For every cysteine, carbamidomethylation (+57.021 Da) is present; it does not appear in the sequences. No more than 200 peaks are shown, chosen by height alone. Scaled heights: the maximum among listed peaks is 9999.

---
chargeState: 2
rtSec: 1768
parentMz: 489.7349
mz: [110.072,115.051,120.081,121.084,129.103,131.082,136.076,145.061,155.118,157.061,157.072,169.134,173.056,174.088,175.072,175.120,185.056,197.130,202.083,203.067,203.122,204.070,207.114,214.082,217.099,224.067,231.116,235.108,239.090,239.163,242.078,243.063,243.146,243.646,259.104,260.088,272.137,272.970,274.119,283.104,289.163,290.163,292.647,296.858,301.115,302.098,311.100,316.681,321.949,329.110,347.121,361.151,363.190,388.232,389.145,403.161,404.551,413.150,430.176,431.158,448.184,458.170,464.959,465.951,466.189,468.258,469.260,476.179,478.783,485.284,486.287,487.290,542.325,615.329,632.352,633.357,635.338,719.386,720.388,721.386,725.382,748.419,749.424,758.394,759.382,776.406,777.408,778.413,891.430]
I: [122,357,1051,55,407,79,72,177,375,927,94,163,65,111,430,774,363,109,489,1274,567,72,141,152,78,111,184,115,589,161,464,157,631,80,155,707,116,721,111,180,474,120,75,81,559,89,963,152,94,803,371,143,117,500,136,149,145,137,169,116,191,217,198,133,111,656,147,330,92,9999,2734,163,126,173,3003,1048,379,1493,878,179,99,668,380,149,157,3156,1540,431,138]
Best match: SN(deam)GSFPVNR
Probability: 0.99
Not ruled out: none close
Modified residues: deamidation on N2; Bond coverage: 8 of 8; Precursor neutral mass: 977.455 Da; Residues the ladder does not order: none
Annotated peaks: {"120.081": "imm. F", "121.084": "imm. F iso1", "145.061": "internal GS", "169.134": "internal PV-CO", "173.056": "internal N(deam)G", "175.072": "a2", "175.120": "y1", "185.056": "b2-H2O", "197.130": "internal PV", "203.067": "b2", "204.070": "b2 iso1", "207.114": "internal SF-CO", "217.099": "internal SF-H2O", "235.108": "internal SF", "242.078": "b3-H2O", "243.063": "b3-NH3", "243.146": "y4^2+", "243.646": "y4^2+ iso1", "260.088": "b3", "272.137": "y2-NH3", "289.163": "y2", "290.163": "y2 iso1", "316.681": "y5^2+", "329.110": "b4-H2O", "347.121": "b4", "388.232": "y3", "468.258": "y4-NH3", "469.260": "y4-NH3 iso1", "476.179": "b5-H2O", "485.284": "y4", "486.287": "y4 iso1", "487.290": "y4 iso2", "615.329": "y5-NH3", "632.352": "y5", "633.357": "y5 iso1", "719.386": "y6", "720.388": "y6 iso1", "721.386": "y6 iso2", "758.394": "y7-H2O", "759.382": "y7-NH3", "776.406": "y7", "777.408": "y7 iso1", "778.413": "y7 iso2", "891.430": "y8"}

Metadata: organism=Homo sapiens. The peptides come from proteins digested with trypsin. The technique used to fragment the peptides was HCD.